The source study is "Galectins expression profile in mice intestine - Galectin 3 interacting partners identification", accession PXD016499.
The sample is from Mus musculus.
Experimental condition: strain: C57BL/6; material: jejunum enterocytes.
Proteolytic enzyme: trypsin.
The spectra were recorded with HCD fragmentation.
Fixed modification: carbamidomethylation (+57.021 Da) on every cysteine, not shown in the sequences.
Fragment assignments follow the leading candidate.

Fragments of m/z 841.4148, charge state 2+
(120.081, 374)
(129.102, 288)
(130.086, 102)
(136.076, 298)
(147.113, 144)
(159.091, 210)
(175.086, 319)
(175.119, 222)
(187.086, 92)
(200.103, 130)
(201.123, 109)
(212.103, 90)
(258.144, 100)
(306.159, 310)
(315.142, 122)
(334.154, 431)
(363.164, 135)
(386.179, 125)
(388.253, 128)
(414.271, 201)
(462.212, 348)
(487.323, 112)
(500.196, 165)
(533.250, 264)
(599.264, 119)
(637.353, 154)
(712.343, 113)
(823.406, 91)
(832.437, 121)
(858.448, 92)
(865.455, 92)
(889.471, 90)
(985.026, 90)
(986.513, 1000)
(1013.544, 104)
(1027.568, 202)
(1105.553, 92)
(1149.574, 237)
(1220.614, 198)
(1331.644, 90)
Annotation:
120.081 → F immonium
129.102 → y1-H2O
130.086 → y1-NH3
136.076 → Y immonium
147.113 → y1
159.091 → W immonium
200.103 → int(QA)
258.144 → y2-NH3
306.159 → a2
334.154 → b2
363.164 → int(QAY)
386.179 → int(WQA)
388.253 → y3
462.212 → b3
487.323 → y4
500.196 → int(PSAED)
533.250 → b4
599.264 → int(PSAEDV)
986.513 → y9
1149.574 → y10
1220.614 → y11
1331.644 → y12-NH3
Best hit: FWQAYPSAEDVLQK (confident, 99%)
Formula: C79H112N18O23; Precursor error: +0.2 ppm; Explained intensity: 69%; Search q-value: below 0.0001; Protein: Ubiquitin-like modifier-activating enzyme 6 (Uba6, Q8C7R4); Protein positions: 659-672; Species: Mus musculus; Precursor neutral mass: 1680.815 Da; Residues the ladder does not order: F1-W2, P6-D10, L12-Q13